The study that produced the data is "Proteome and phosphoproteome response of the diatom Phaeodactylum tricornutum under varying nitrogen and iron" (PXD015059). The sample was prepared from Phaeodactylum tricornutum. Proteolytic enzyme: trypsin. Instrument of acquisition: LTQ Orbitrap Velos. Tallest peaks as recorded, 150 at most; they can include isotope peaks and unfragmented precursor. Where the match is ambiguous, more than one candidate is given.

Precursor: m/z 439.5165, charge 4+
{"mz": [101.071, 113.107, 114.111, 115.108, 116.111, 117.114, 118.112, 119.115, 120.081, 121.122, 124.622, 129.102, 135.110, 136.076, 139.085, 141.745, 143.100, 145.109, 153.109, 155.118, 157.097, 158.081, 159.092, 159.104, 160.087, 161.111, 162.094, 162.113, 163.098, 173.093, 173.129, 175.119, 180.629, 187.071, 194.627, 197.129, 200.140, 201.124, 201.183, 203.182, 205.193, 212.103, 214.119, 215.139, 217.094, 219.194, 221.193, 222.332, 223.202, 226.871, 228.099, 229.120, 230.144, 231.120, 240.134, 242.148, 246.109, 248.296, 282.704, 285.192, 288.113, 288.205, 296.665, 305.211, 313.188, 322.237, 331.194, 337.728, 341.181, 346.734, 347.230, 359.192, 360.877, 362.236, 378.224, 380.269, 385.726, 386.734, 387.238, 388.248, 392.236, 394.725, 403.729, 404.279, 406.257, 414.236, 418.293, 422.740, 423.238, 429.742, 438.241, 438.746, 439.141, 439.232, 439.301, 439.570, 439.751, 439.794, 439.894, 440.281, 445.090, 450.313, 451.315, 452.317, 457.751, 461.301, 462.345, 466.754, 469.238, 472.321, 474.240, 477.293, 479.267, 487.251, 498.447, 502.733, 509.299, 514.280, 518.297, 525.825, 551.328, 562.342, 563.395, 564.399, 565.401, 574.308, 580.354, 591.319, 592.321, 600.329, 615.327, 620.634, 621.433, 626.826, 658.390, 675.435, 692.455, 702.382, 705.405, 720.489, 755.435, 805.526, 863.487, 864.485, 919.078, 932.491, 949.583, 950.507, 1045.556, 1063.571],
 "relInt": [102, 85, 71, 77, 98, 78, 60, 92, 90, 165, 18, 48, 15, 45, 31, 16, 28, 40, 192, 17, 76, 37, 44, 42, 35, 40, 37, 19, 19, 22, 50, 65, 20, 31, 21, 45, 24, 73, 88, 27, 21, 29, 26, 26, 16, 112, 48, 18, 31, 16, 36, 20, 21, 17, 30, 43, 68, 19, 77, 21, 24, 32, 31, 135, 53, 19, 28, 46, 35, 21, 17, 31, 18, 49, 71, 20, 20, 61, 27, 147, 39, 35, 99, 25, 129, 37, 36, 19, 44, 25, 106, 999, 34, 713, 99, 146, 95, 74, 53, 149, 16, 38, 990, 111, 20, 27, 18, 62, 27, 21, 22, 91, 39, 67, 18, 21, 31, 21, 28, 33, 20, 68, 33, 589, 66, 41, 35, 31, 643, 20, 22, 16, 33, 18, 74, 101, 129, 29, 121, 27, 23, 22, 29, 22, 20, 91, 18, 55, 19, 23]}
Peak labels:
- 451.315: y1
- 564.399: y2
- 282.704: y2++
- 692.455: y3
- 346.734: y3++
- 949.583: y6
- 525.825: y7++
- 406.257: b1
- 477.293: b2
- 592.321: b3
- 705.405: b4
- 863.487: b6
- 950.507: b7
- 1063.571: b8
- 675.435: y3-NH3
- 574.308: b3-H2O
- 932.491: b7-H2O
- 173.129: internal SL-CO
- 187.071: internal AD
- 197.129: internal IT-H2O
- 201.124: internal SL
- 215.139: internal IT
- 228.099: internal TGS-H2O
- 242.148: internal LQ
- 246.109: internal TGS
- 359.192: internal ITGS
- 101.071: immonium Q
- 305.211: tag ion
- 113.107: tag reporter
- 114.111: tag reporter
- 115.108: tag reporter
- 116.111: tag reporter
- 117.114: tag reporter
- 118.112: tag reporter
- 119.115: tag reporter
- 121.122: tag reporter
- 452.317: y1 isotope
- 565.401: y2 isotope
- 864.485: b6 isotope
Assignment: [iTRAQ8plex]-TADITGSLQLK[iTRAQ8plex]
Confidence in the match: secure
Error: -1.7 ppm
Source protein: Elongation factor Tu, chloroplastic (TufA, B7GA11)
Position in protein: 367-377
Residues the ladder does not order: none